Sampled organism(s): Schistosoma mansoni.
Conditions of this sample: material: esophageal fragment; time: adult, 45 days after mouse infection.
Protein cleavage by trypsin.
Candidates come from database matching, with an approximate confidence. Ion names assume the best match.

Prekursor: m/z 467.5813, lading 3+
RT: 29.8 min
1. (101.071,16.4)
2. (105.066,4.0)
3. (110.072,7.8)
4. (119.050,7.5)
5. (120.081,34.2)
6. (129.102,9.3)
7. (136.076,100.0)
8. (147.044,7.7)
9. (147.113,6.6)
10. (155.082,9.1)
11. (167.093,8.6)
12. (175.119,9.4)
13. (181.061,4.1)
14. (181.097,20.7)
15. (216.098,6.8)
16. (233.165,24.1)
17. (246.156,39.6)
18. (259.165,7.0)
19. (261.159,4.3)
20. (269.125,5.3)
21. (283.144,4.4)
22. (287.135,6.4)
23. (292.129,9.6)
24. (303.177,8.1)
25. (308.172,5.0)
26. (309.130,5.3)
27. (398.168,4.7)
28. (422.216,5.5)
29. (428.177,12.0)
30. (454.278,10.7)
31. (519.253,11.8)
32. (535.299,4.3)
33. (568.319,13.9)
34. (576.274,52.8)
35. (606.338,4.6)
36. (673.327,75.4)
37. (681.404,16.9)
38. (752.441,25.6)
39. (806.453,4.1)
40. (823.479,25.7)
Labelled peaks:
y1 +K: 147.113
y3 +H(+57.02)L: 454.278
y4 +N: 568.319
y5 +L: 681.404
y6 +A: 752.441
y7 +A: 823.479
b2 +YQ: 292.129
y1-H2O: 129.102
y7-NH3: 806.453
int. QAS-H2O: 269.125
int. QAS: 287.135
int. LNH(+57.02): 422.216
int. LNH(+57.02)L: 535.299
imm Q: 101.071
imm H: 110.072
imm Y: 136.076
Best hit: YQASQAALNH(+57.02)LK - medium
Precursor neutral mass: 1399.722 Da